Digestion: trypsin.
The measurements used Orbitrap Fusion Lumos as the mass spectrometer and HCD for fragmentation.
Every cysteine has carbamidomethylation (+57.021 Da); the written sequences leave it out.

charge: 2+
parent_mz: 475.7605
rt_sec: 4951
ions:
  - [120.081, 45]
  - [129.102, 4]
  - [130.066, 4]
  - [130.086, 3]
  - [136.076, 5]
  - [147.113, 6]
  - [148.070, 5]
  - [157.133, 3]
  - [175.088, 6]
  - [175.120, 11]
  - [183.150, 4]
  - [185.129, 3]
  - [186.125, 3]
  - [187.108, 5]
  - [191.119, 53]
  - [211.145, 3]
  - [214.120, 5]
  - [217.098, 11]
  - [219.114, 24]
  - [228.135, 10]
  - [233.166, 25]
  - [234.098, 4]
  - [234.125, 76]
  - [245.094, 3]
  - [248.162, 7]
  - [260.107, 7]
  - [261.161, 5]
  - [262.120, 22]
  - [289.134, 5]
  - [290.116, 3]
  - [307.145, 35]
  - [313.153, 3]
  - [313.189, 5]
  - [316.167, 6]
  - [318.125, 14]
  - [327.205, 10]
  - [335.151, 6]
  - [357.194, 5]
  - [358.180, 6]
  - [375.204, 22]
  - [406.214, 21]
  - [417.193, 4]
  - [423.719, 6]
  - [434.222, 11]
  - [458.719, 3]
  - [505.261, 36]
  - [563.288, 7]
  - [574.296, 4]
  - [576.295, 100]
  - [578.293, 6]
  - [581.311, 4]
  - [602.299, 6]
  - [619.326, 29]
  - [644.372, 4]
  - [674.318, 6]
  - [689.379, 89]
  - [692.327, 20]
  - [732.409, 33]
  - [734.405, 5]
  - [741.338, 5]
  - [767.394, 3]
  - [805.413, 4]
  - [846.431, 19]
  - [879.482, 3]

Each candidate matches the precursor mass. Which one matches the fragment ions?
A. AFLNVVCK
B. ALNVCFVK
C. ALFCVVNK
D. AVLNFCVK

Result: A, AFLNVVCK.

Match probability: 0.99
Fragment assignments:
  120.081 imm(F)
  129.102 y1-H2O
  130.086 y1-NH3
  147.113 y1
  191.119 a2
  219.114 b2
  289.134 y2-H2O
  290.116 y2-NH3
  307.145 y2
  313.189 internal NVV
  327.205 internal LNV
  375.204 internal FLN
  406.214 y3
  602.299 y5-NH3
  619.326 y5
  732.409 y6
  879.482 y7